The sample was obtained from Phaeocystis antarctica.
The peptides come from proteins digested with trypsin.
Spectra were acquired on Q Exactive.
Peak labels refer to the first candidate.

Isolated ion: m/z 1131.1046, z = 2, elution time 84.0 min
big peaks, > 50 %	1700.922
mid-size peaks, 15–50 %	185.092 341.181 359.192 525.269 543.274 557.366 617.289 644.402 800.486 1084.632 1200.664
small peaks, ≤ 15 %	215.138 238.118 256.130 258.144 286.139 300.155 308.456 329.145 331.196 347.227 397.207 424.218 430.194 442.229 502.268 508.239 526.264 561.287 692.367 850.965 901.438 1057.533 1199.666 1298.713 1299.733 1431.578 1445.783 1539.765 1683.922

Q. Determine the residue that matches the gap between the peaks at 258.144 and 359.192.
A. The gap comes to 101.048. The residue that fits is threonine (T), residue mass 101.048.

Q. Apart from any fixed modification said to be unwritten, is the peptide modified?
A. No modifications to list.

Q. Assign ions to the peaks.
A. 1700.922 y17; 644.402 y6; 1084.632 y11; 800.486 y8; 557.366 y5; 341.181 b4-H2O; 543.274 b6-H2O; 359.192 b4; 185.092 internal-SP; 617.289 internal-PGTFVD; 850.965 y17 2+; 442.229 b5-H2O; 258.144 b3; 1199.666 y12; 347.227 y3; 561.287 b6; 238.118 internal-TPG-H2O; 502.268 internal-PGTFV; 300.155 internal-TTP; 215.138 internal-IT; 331.196 a4; 256.130 internal-TPG

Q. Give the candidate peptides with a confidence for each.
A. SGITTTPGTFVDGNIGVSPITVK, 0.99

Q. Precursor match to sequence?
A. Using the theoretical m/z of 1131.1048, one obtains an error of -0.2 ppm.